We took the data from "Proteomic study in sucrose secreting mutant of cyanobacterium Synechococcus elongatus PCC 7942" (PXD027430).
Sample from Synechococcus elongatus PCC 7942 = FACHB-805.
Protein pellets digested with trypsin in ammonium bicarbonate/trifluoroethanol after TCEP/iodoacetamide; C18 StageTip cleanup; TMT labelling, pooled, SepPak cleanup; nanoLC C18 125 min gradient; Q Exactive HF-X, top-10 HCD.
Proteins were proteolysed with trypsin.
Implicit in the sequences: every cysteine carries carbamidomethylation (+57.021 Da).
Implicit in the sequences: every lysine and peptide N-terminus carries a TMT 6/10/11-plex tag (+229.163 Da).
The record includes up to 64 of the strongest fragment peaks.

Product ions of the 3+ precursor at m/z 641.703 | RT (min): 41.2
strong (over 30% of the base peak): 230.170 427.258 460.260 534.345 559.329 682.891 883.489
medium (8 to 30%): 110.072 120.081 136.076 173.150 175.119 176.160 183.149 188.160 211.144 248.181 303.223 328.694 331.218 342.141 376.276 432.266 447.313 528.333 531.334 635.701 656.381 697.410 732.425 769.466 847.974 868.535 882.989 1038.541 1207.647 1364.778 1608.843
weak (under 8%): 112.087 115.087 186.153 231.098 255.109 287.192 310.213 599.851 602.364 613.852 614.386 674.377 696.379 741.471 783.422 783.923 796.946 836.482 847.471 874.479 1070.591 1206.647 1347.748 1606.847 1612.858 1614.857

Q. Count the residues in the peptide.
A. Residues: 13.

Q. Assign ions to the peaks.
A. y1 = 376.276, y2 = 447.313, y3 = 534.345, y4 = 697.410, y5^2 = 427.258, y10 = 1364.778, y10^2 = 682.891, y11^2 = 732.425, y12^2 = 796.946, b1 = 331.218, b2 = 460.260, b3 = 559.329, b4 = 656.381, b5 = 769.466, b6 = 868.535, b8 = 1070.591, b9^2 = 613.852, y5-NH3 = 836.482, y7-NH3 = 1038.541, y10-NH3 = 1347.748, y10-NH3^2 = 674.377, a1 = 303.223, a2 = 432.266, a3 = 531.334, a5 = 741.471, prec-H2O^3 = 635.701, internal-PI-CO = 183.149, internal-PI = 211.144, internal-VPI = 310.213, R-NH3 immonium = 112.087, Y immonium = 136.076, whole tag = 230.170

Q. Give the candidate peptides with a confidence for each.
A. TEVPIVSDRYSAK (99%)

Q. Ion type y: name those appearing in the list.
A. y1, y2, y3, y4, y5, y10, y11 and y12.

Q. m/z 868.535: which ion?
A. m/z 868.535: b6, the first 6 residues (TEVPIV), charge 1+.

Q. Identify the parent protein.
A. Cytochrome b559 subunit alpha (psbE, Q8KPP3), residues 62 to 74.